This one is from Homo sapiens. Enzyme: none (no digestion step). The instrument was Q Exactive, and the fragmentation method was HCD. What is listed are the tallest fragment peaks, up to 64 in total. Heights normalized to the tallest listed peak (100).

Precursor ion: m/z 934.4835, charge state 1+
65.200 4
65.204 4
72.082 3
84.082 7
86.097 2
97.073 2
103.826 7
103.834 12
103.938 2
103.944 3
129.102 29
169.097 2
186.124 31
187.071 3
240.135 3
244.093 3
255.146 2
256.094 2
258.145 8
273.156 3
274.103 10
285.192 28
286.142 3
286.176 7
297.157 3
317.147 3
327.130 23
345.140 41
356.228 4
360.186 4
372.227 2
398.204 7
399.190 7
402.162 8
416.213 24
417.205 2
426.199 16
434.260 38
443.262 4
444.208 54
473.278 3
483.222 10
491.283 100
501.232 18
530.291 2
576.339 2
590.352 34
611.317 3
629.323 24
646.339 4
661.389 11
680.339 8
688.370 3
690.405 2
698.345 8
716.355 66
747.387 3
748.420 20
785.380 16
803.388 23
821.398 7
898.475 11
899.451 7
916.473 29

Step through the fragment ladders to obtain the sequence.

The precursor sits at m/z 934.4835 with charge 1+, so the neutral mass is 933.476 Da.

Series: y; read from: C-terminus; start: water plus a proton (19.018):
y 434.260: +415.242 = residues left unassigned
y 491.283: +57.023 = G
y 590.352: +99.069 = V
y 661.389: +71.037 = A
y 748.420: +87.031 = S
Remainder from the last y ion to MH+: 186.06 = maybe W, or A + D, or E + G; order not shown

The b ladder begins at 1.007 (a proton) and is read from the N-terminus:
b 187.071: +186.064 = maybe W, or A + D, or E + G; order not shown
b 274.103: +87.032 = S
b 345.140: +71.037 = A
b 444.208: +99.068 = V
b 501.232: +57.024 = G
b 629.323: +128.091 = K
b 716.355: +87.032 = S
b 803.388: +87.033 = S
Gap between the last b ion and the whole peptide (MH+, less water): 113.08 = L/I

The steps fix (186.064 Da)SAVGKSSL, where a mass stands for residues that they leave open. Mass does not tell L from I, so L stands for either.

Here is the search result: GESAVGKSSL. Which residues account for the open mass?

The gap of 186.064 is GE, calculated 186.064.
The whole peptide comes to 933.477 Da, against 933.476 measured.

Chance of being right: 0.99
Identified fragments: 72.08 = Imm-V, 84.08 = Imm-K-NH3, 86.10 = Imm-L/I, 186.12 = int GK, 187.07 = b2, 240.14 = int SAV-H2O, 255.15 = int GKS-H2O, 258.15 = int SAV, 273.16 = int GKS, 274.10 = b3, 285.19 = int VGK, 317.15 = a4, 345.14 = b4, 356.23 = int AVGK, 360.19 = int GKSS, 416.21 = a5, 426.20 = b5-H2O, 434.26 = y4, 444.21 = b5, 483.22 = b6-H2O, 491.28 = y5, 501.23 = b6, 590.35 = y6, 611.32 = b7-H2O, 629.32 = b7, 661.39 = y7, 698.35 = b8-H2O, 716.36 = b8, 748.42 = y8, 785.38 = b9-H2O, 803.39 = b9, 916.47 = p-H2O